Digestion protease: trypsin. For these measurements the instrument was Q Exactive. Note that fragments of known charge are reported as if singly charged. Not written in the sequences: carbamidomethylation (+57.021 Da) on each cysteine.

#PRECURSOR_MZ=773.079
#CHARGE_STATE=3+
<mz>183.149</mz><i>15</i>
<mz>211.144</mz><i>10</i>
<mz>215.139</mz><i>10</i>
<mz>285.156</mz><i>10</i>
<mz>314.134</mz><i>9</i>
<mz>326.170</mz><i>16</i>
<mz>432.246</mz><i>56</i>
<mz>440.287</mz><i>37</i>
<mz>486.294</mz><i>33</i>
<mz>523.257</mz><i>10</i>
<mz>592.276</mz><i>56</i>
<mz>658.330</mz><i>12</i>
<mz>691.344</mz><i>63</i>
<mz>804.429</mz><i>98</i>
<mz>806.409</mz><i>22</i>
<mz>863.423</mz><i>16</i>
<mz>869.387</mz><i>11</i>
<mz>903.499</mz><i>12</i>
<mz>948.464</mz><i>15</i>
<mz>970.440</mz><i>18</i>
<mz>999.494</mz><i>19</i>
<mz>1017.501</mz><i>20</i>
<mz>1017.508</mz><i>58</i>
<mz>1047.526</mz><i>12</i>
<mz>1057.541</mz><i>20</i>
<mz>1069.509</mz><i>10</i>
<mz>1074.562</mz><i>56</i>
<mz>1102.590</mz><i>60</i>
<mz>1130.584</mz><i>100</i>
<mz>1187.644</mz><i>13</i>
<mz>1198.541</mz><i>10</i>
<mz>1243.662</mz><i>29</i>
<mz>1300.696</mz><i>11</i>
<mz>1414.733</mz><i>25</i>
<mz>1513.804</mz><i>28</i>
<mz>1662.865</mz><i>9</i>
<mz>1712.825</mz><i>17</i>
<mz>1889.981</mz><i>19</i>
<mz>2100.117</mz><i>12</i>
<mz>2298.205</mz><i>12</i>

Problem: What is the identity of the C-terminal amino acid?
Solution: K, lysine.

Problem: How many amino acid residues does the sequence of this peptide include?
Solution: Residue count: 22.

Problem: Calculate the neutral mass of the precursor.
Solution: In daltons, 2316.215, from (m/z − 1.00728) × 3.

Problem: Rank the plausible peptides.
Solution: {"SPELLHEGPGIIGNVLVCPTSK": "almost certain"}

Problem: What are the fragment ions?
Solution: 285.156 is internal IGN, 314.134 is b(3), 432.246 is y(4), 592.276 is y(5), 691.344 is y(6), 804.429 is y(7), 806.409 is b(7), 863.423 is b(8), 903.499 is y(8), 999.494 is b(10)-18, 1017.501 is b(10), 1057.541 is y(10)-17, 1074.562 is y(10), 1102.590 is a(11), 1130.584 is b(11), 1187.644 is y(11), 1243.662 is b(12), 1300.696 is b(13), 1414.733 is b(14), 1513.804 is b(15)

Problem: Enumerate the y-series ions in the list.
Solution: y4, y5, y6, y7, y8, y10 and y11.

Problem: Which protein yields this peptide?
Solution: mannose-1-phosphate guanylyltransferase (NEMVEDRAFT_v1g162365, A7RT58), residues 240 to 261.

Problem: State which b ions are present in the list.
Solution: b3, b7, b8, b10, b11, b12, b13, b14 and b15.

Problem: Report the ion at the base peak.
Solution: The peak at m/z 1130.584 is b(11): the first 11 residues (SPELLHEGPGI), charge 1+.